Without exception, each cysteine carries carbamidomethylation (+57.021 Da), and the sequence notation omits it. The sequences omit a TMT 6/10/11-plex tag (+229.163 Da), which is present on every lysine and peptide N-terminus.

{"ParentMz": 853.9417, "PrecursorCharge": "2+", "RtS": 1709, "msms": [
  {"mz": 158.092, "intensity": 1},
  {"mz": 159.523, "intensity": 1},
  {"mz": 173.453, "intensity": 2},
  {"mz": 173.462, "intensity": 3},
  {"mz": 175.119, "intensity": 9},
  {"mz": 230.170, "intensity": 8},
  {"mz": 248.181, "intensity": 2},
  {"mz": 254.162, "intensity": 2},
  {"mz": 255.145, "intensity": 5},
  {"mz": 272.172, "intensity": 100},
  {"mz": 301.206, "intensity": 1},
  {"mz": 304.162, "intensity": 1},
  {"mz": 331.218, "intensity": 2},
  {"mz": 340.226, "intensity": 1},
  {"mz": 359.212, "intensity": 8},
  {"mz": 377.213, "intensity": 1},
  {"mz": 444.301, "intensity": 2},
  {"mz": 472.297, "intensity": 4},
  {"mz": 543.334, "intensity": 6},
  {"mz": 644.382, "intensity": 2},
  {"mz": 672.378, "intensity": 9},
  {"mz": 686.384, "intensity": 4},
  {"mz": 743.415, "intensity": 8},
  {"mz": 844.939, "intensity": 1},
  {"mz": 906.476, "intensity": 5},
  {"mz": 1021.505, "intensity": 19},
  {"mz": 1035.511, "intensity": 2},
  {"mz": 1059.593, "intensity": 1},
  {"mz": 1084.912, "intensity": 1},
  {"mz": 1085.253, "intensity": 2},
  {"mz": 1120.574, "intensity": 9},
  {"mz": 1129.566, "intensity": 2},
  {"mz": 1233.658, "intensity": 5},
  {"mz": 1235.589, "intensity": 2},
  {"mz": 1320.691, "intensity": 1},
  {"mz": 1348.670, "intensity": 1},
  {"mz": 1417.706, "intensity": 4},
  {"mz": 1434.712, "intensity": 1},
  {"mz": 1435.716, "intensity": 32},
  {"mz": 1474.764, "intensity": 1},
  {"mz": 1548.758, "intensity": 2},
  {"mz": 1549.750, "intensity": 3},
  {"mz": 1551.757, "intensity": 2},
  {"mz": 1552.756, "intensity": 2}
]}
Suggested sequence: EIAEAYDVLSDPR (prob. 99%)
Formula: C72[13C]4H120N17[15N]O26 | Precursor mass error: -2.2 ppm | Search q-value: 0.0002 | Taxon: Homo sapiens
Matched peaks: 272.172: y2; 1435.716: b11; 1021.505: b7; 1120.574: b8; 672.378: b4; 175.119: y1; 359.212: b1; 743.415: b5; 230.170: whole tag; 543.334: b3; 1233.658: b9; 255.145: y2-NH3; 906.476: b6; 1417.706: b11-H2O; 472.297: b2; 686.384: y6; 331.218: a1; 1235.589: y11; 444.301: a2; 1035.511: y9; 254.162: y2-H2O; 644.382: a4; 1348.670: y12; 158.092: y1-NH3; 1320.691: b10; 844.939: parent-H2O²⁺

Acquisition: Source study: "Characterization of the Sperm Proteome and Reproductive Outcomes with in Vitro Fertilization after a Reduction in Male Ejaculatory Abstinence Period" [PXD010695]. Sample species: Homo sapiens. Sample details: material: sperm from semen; clinical group: normal. Digest: trypsin. These are HCD spectra acquired on Orbitrap Fusion.